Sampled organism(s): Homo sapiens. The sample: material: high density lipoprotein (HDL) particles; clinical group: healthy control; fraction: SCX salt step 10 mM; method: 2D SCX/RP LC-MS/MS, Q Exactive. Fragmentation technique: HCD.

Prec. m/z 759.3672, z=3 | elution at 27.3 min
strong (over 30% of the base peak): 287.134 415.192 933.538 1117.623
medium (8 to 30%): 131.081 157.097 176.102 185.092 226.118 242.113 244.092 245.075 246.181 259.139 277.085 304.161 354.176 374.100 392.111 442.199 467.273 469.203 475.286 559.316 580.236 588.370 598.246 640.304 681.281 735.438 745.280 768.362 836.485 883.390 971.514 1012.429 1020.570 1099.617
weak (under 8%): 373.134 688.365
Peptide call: GTQQPQQDEM[Oxidation]PSPTFLTQVK (0.99)
Molecular formula: C97H154N26O35S
Calculated mass: 2275.0791 Da
Precursor mass error: +0.3 ppm
Backbone bonds with an ion: 14 of 19
Taxon: Homo sapiens
Neutral mass: 2275.080 Da
Peaks accounted for: 1117.62 (y10), 933.54 (y8), 415.19 (b4), 287.13 (b3), 469.20 (int PQQD), 354.18 (int QQP), 598.25 (int PQQDE), 157.10 (int PS-CO), 475.29 (y4), 745.28 (int PQQDEM[Oxidation]), 467.27 (y8^2), 131.08 (a2), 735.44 (y6), 185.09 (int PS), 640.30 (b6), 588.37 (y5), 392.11 (int DEM[Oxidation]), 1012.43 (b9), 1020.57 (y9), 277.09 (int EM[Oxidation]), 226.12 (int QP), 768.36 (b7), 245.08 (int DE), 836.49 (y7), 883.39 (b8), 374.10 (int DEM[Oxidation]-H2O), 244.09 (int QD), 259.14 (a3), 559.32 (y10^2), 246.18 (y2), 1099.62 (y10-H2O), 688.37 (int PTFLTQ), 373.13 (int QDE)